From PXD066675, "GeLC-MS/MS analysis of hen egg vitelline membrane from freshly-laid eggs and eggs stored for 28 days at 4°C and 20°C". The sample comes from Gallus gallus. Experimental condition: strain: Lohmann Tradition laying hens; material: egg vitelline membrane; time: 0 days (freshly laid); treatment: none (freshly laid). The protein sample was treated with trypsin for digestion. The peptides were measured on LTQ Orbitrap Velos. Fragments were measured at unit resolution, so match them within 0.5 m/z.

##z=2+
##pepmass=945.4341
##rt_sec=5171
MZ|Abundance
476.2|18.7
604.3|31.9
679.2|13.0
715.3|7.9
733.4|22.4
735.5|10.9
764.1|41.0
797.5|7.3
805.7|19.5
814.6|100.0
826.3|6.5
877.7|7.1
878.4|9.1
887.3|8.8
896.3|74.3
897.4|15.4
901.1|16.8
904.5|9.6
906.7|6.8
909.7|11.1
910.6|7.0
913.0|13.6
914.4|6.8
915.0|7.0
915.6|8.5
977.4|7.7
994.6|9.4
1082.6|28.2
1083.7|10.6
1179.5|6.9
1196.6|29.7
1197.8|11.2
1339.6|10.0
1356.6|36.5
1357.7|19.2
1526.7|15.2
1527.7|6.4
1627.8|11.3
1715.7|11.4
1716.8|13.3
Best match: VYTGLC(+57.02)NWYEKWDR 0.99
Modified residues: carbamidomethylation on C6 | Theoretical neutral mass: 1888.8567 Da | Error: -1.6 ppm | Share of listed intensity explained: 79% | Organism: Gallus gallus | Residues the ladder does not order: V1-Y2, W12-D13
Labelled peaks:
476.2: y3
604.3: y4
679.2: y9^2+
715.3: y5-H2O
733.4: y5
735.5: y10^2+
764.1: y11^2+
814.6: y12^2+
878.4: y6-H2O
896.3: y13^2+ or y6
977.4: b8-NH3
994.6: b8
1082.6: y7
1083.7: y7 isotope
1179.5: y8-NH3
1196.6: y8
1197.8: y8 isotope
1339.6: y9-NH3
1356.6: y9
1357.7: y9 isotope
1526.7: y11
1527.7: y11 isotope
1627.8: y12
1715.7: b13
1716.8: b13 isotope